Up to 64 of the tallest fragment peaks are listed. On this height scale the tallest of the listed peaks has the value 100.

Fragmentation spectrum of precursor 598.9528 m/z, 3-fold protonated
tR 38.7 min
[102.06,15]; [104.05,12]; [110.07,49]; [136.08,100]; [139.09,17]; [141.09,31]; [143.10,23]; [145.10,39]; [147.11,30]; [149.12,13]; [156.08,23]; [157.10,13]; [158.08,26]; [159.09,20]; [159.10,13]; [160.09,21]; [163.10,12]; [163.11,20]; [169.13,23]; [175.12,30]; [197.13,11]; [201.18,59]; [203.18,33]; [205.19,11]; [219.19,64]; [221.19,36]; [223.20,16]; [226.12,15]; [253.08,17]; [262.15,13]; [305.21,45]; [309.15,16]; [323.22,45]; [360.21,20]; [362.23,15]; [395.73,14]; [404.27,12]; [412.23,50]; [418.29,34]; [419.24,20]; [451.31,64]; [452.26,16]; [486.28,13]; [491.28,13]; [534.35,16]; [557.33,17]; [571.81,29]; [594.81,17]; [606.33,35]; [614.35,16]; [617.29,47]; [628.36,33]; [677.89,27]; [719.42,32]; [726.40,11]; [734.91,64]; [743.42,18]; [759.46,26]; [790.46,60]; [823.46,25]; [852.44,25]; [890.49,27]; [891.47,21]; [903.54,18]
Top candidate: [+304.2054]-ISSMEYYPEESR
How sure: 0.90
Not ruled out: none
Elemental formula: C71[13C]7H119N18[15N]O27S | Calculated monoisotopic mass: 1793.8449 Da | Intensity explained: 17% | Bond coverage: 5 of 11 | Protein: Putative triacylglycerol lipase (C7M84_014708, A0A3R7PD87) | Residues: 584-595
Identified fragments: 136.08 = immonium Y; 617.29 = y5; 418.29 = b1; 175.12 = y1; 852.44 = b5; 309.15 = y5^2; 102.06 = immonium E; 262.15 = y2; 104.05 = immonium M

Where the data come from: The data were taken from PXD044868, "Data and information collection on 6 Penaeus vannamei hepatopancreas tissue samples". Taxonomy: Penaeus vannamei. The sample: material: hepatopancreas; treatment: white spot syndrome virus infection; time: 12 h post infection. Digestion protease: trypsin. The instrument used was Q Exactive HF.